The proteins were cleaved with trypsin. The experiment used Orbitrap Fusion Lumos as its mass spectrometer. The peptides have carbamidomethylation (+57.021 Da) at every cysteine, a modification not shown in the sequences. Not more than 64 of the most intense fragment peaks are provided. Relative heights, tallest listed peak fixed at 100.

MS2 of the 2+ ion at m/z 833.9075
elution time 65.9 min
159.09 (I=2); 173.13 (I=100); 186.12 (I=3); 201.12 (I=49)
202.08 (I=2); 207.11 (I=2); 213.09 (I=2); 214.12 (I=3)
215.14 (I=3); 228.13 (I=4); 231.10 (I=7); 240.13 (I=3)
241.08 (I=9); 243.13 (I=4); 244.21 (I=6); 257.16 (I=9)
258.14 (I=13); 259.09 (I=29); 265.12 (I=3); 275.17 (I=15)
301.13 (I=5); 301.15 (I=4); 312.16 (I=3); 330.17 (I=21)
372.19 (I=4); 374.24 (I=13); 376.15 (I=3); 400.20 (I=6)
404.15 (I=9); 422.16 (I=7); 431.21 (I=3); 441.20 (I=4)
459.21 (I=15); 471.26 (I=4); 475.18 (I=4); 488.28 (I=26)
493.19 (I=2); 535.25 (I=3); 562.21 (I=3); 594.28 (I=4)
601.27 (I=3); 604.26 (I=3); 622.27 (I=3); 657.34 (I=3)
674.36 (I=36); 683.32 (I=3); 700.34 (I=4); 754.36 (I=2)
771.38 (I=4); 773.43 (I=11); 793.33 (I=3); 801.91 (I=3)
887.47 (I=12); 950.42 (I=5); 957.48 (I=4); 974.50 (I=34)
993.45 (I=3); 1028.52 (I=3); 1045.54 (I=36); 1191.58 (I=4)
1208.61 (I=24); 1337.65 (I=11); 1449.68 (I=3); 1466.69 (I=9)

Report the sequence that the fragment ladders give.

The precursor ion (m/z 833.9075, charge 2+) has a neutral mass of 1665.800 Da.

Take water plus a proton (19.018) as the start and read the y series from the C-terminus:
y2 275.17: +256.15 = a gap consistent with K + Q
y3 374.24: +99.07 = V
y4 488.28: +114.04 = N
y5 674.36: +186.08 = W
y6 773.43: +99.07 = V
y7 887.47: +114.04 = N
y8 974.50: +87.03 = S
y9 1045.54: +71.04 = A
y10 1208.61: +163.07 = Y
y11 1337.65: +129.04 = E
y12 1466.69: +129.04 = E
Gap from the last y ion to MH+: 200.12 = a gap consistent with L/I + S, or T + V

The b series goes from the N-terminus, and its starting value is a proton (1.007):
b2 201.12: +200.11 = a gap consistent with L/I + S, or T + V
b3 330.17: +129.05 = E
b4 459.21: +129.04 = E
b5 622.27: +163.06 = Y
b? 993.45: +371.18 = unidentified residues

Combined: <gap 200.11>EEYASNVWNV<gap 256.15>. These steps give only the mass of each gap.

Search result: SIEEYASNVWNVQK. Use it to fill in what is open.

SI accounts for the 200.11 gap (calc. 200.116).
QK accounts for the 256.15 gap (calc. 256.154).
Peptide mass: 1665.800 Da (calculated).

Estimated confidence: 99%
Peak labels: 173.13 = a(2), 201.12 = b(2), 674.36 = y(5), 1045.54 = y(9), 974.50 = y(8), 259.09 = internal-EE, 488.28 = y(4), 1208.61 = y(10), 330.17 = b(3), 459.21 = b(4), 275.17 = y(2), 374.24 = y(3), 258.14 = y(2)-NH3, 887.47 = y(7), 773.43 = y(6), 1337.65 = y(11), 1466.69 = y(12), 257.16 = y(2)-H2O, 241.08 = internal-EE-H2O, 404.15 = internal-EEY-H2O, 422.16 = internal-EEY, 231.10 = internal-EE-CO, 400.20 = internal-NVW, 301.13 = internal-WN, 228.13 = internal-VQ, 372.19 = internal-ASNV, 441.20 = b(4)-H2O, 243.13 = internal-IE, 957.48 = y(8)-NH3, 594.28 = a(5), 301.15 = internal-SNV, 1191.58 = y(10)-NH3, 471.26 = y(4)-NH3, 1028.52 = y(9)-NH3, 604.26 = b(5)-H2O, 993.45 = b(9), 312.16 = b(3)-H2O, 622.27 = b(5), 431.21 = a(4), 214.12 = internal-NV, 657.34 = y(5)-NH3, 215.14 = internal-IE-CO, 186.12 = internal-NV-CO, 202.08 = internal-SN, 159.09 = Imm-W, 493.19 = internal-EEYA